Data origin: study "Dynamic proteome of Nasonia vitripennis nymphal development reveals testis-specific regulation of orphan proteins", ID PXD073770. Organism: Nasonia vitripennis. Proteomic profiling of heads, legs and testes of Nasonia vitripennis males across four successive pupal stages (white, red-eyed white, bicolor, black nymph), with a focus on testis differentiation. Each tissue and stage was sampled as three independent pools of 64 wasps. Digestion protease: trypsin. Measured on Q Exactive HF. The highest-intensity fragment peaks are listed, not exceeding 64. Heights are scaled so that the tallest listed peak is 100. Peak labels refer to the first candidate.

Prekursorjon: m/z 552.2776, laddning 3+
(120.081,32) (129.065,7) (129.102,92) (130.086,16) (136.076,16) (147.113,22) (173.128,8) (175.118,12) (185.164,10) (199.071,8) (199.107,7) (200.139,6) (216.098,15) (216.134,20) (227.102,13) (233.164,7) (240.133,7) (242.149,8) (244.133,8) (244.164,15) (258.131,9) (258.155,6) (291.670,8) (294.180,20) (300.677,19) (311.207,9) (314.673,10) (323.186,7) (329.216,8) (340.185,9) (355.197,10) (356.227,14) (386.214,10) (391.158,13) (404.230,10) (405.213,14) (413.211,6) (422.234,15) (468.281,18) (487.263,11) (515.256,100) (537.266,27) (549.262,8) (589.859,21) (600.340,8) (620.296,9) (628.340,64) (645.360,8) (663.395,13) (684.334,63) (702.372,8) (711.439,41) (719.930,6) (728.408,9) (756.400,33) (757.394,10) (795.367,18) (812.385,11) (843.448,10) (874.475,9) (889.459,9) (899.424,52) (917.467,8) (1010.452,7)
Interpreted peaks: 147.113: y1 | 294.180: y2 | 422.234: y3 | 537.266: y4 | 684.334: y5 | 812.385: y6 | 899.424: y7 | 258.155: b2 | 386.214: b3 | 515.256: b4 | 258.131: b4^2 | 628.340: b5 | 314.673: b5^2 | 756.400: b6 | 129.102: y1-H2O | 130.086: y1-NH3 | 404.230: y3-H2O | 405.213: y3-NH3 | 795.367: y6-NH3 | 1010.452: y8-NH3 | 413.211: b7-H2O^2 | 487.263: a4 | 728.408: a6 | 216.098: int QS | 242.149: int LQ | 391.158: int QFD | 120.081: imm(F)
Possible peptides: {"TRQELQSQFDQFK": "firm"}
Formula: C72H111N21O24
Calculated mass: 1653.8111 Da
Mass error: -0.1 ppm
Bond coverage: 11 of 12
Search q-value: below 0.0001
Residues the ladder does not order: T1-R2